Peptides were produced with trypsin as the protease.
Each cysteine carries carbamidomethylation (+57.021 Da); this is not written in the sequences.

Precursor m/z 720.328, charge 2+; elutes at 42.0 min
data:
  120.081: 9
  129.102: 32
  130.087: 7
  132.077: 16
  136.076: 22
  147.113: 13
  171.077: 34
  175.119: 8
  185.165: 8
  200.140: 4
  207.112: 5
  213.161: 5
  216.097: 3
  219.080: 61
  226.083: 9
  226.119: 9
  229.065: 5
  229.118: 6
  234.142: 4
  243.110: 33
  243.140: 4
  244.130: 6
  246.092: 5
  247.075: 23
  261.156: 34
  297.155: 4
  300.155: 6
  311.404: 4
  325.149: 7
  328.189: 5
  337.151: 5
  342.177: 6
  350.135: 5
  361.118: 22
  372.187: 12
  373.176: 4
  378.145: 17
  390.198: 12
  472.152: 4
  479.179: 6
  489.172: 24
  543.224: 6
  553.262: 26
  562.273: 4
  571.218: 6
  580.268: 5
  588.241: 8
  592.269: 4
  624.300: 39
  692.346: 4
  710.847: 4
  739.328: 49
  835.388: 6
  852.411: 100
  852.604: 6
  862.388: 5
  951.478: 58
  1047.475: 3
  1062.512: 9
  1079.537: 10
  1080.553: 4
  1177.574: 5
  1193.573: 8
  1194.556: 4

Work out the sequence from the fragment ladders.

Precursor m/z 720.328, charge 2+, neutral mass 1438.641 Da.

Reading from the C-terminal end, the y series starts at water plus a proton (19.018):
y1 147.113: +128.095 = K
y2 261.156: +114.043 = N
y3 390.198: +129.042 = E
y4 553.262: +163.064 = Y
y5 624.300: +71.038 = A
y6 739.328: +115.028 = D
y7 852.411: +113.083 = L/I
y8 951.478: +99.067 = V
y9 1079.537: +128.059 = Q
y10 1193.573: +114.036 = N
Whole peptide (MH+) minus the last y ion: 246.08 = a mass that would fit D + M

b series | from N-terminus | start H+ (1.007):
b2 247.075: +246.068 = a mass that would fit D + M
b3 361.118: +114.043 = N
b4 489.172: +128.054 = Q
b5 588.241: +99.069 = V

Combined: [246.068]NQVLDAYENK. These steps give only the mass of each gap. Each L may be isoleucine.

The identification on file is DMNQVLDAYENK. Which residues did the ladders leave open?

246.068 = DM (calculated 246.067)
Whole peptide: calculated 1438.640 Da, measured 1438.641.

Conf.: 0.99
Identified fragments: 129.102 -> y(1)-H2O | 130.087 -> y(1)-NH3 | 136.076 -> imm. Y | 147.113 -> y(1) | 185.165 -> VL-CO internal | 213.161 -> VL internal | 219.080 -> a(2) | 229.065 -> b(2)-H2O | 229.118 -> LD internal | 243.110 -> NQ internal | 244.130 -> y(2)-NH3 | 246.092 -> MN internal | 247.075 -> b(2) | 261.156 -> y(2) | 300.155 -> LDA internal | 328.189 -> VLD internal | 342.177 -> NQV internal | 350.135 -> DAY internal | 361.118 -> b(3) | 372.187 -> y(3)-H2O | 373.176 -> y(3)-NH3 | 390.198 -> y(3) | 472.152 -> b(4)-NH3 | 479.179 -> DAYE internal | 489.172 -> b(4) | 553.262 -> y(4) | 571.218 -> b(5)-NH3 | 588.241 -> b(5) | 624.300 -> y(5) | 739.328 -> y(6) | 835.388 -> y(7)-NH3 | 852.411 -> y(7) | 951.478 -> y(8) | 1062.512 -> y(9)-NH3 | 1079.537 -> y(9) | 1193.573 -> y(10)